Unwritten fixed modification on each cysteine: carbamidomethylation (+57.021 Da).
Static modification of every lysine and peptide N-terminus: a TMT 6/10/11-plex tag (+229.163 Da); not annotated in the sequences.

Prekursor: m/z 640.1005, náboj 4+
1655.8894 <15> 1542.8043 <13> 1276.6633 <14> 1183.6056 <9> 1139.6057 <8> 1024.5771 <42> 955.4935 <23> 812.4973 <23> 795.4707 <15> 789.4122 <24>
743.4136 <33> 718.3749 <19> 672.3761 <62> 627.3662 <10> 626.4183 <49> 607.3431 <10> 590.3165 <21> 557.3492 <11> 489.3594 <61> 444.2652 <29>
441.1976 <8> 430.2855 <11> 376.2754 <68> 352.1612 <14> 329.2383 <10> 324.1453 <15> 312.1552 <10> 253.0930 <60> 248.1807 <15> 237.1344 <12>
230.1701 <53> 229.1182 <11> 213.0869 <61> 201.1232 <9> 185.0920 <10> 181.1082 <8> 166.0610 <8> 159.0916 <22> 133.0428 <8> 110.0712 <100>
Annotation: [(376.2754, "y_1"), (230.1701, "whole tag"), (789.4122, "b_5"), (590.3165, "b_3"), (718.3749, "b_4"), (1655.8894, "y_10"), (1542.8043, "y_9"), (430.2855, "b_2"), (133.0428, "imm(C(cam))")]
Possible identities: {"SLCQAILDETKGDYEK": "very likely"}
Elemental formula: C103[13C]12H188N23[15N]3O36S
Monoisotopic mass: 2556.3714 Da
Precursor mass error: +0.6 ppm
Share of listed intensity explained: 23%
Bond coverage: 7 of 15
Source protein: Annexin A1 (ANXA1, P04083)
Location: 322-337
Taxon: Homo sapiens
Neutral mass: 2556.373 Da
Cleavage: one end was not made by the enzyme
Residues the ladder does not order: S1-L2, D8-E15

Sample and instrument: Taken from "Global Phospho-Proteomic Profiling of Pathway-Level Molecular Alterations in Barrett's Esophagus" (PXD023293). The analysed material came from Homo sapiens. Experimental condition: material: esophageal biopsy; multiplexed: Barrett's esophagus, paired adjacent normal and non-Barrett's control biopsies. Digestion of the proteins employed trypsin. Tandem mass spectra were obtained on Q Exactive HF-X. Where isotope peaks gave a fragment's charge, it was converted to its singly charged m/z.